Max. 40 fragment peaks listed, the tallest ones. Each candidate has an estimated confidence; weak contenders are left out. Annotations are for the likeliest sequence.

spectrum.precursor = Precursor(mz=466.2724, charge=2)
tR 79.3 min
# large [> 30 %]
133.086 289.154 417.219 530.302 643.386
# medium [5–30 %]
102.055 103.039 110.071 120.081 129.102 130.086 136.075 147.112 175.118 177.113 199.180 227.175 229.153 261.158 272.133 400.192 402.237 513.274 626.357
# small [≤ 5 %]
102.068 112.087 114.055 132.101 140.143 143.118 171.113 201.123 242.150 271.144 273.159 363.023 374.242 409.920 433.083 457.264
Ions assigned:
- 112.087: imm R-NH3
- 120.081: imm F
- 175.118: y1
- 199.180: internal IL-CO
- 227.175: internal IL
- 242.150: internal IQ
- 261.158: a2
- 271.144: b2-H2O
- 272.133: y2-NH3
- 289.154: b2
- 374.242: a3
- 400.192: y3-NH3
- 402.237: b3
- 417.219: y3
- 457.264: p-H2O(2+)
- 513.274: y4-NH3
- 530.302: y4
- 626.357: b5-NH3
Proposed peptides:
1. [+27.9949]-FILIQNR, highly likely, 90%
Modified residues: formylation on the N-terminus
Share of listed intensity explained: 62%
Bonds covered: 4 of 6
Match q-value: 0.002
Taxon: Homo sapiens

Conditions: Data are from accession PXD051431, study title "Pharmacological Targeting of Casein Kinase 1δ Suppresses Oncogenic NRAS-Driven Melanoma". Biological source: Homo sapiens. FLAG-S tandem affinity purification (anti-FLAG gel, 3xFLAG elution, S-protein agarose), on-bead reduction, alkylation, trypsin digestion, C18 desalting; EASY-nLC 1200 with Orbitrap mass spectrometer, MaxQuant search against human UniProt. Conditions of this sample: material: cells; treatment: bait: FLAG-S-USP46; extract: tandem affinity purification (anti-FLAG then S-protein). Proteolysis: trypsin. Fragmentation was carried out by HCD, with Q Exactive as the instrument.